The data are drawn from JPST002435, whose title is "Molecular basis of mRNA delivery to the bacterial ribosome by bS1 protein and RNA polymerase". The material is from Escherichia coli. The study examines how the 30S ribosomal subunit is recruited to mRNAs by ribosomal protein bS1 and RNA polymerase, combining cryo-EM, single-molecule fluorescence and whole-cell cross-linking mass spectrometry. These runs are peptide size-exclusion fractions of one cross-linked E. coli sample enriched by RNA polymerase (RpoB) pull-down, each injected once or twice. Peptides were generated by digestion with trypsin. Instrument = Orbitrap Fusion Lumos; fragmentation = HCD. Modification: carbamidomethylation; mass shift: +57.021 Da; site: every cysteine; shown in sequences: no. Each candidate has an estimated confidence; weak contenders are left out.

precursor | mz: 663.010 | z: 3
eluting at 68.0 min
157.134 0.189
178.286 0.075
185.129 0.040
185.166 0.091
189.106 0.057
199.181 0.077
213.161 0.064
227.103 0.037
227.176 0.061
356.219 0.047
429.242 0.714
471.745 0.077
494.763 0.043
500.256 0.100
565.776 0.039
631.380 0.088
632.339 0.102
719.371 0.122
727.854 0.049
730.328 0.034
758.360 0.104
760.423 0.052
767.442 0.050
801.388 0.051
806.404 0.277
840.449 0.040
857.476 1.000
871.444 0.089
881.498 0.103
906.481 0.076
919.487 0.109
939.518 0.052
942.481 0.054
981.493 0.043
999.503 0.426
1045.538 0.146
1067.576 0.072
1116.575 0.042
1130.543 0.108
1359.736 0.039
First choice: LVTDEAELAGMPESALAAAK
Estimated probability: 0.90
Modified residues: none
Formula: C85H143N21O31S
Calculated mass: 1985.9980 Da
Backbone bonds with an ion: 8 of 19
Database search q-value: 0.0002
Protein: Oligopeptidase A (prlC, P27298)
Species: Escherichia coli
Measured neutral mass: 1986.008 Da
Order not shown by the fragments: L1-V2, T3-E7, S14-K20
Peak annotations: {"157.134": "internal LA-28", "185.129": "internal LA", "185.166": "a2", "213.161": "b2", "227.103": "internal PE", "494.763": "y10^2", "631.380": "y7", "758.360": "b7", "760.423": "y8", "840.449": "y9-17", "857.476": "y9", "871.444": "b8", "942.481": "b9", "981.493": "b10-18", "999.503": "b10", "1045.538": "y11", "1116.575": "y12", "1130.543": "b11"}